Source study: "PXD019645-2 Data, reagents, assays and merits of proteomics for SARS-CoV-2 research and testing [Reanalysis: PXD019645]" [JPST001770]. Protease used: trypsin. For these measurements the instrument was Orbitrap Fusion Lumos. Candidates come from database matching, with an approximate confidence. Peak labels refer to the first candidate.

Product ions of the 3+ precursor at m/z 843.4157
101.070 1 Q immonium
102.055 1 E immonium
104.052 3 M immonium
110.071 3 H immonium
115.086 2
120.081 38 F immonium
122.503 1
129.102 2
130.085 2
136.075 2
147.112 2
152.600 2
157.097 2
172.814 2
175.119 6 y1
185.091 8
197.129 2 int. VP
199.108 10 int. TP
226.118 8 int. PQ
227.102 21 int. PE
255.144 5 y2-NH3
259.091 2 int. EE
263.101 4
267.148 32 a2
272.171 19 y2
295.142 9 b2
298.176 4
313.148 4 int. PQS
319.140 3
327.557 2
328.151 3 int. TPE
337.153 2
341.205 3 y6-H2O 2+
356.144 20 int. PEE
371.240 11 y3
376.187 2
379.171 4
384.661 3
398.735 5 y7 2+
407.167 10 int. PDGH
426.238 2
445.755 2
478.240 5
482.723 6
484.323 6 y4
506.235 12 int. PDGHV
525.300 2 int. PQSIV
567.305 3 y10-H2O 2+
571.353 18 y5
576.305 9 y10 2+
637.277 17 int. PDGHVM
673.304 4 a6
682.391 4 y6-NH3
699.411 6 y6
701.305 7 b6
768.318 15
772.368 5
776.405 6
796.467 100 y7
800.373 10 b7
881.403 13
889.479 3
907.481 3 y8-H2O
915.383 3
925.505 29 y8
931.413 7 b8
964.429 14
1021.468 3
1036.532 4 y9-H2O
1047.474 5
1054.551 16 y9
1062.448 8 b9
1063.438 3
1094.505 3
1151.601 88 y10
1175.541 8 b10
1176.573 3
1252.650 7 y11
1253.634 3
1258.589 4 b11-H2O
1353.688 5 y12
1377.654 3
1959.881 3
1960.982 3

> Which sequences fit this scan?
#1 FFPDGHVMMLTTPEEPQSIVPR (confidence 99%)

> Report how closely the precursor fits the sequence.
Error +0.5 ppm vs. calculated m/z 843.4153.

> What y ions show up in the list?
y1, y2, y3, y4, y5, y6, y7, y8, y9, y10, y11 and y12.

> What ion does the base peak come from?
It is y7 at m/z 796.467: the last 7 residues (PQSIVPR), charge 1+.

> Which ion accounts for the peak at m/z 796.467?
mz=796.467; ion=y7; description=the last 7 residues (PQSIVPR), charge 1+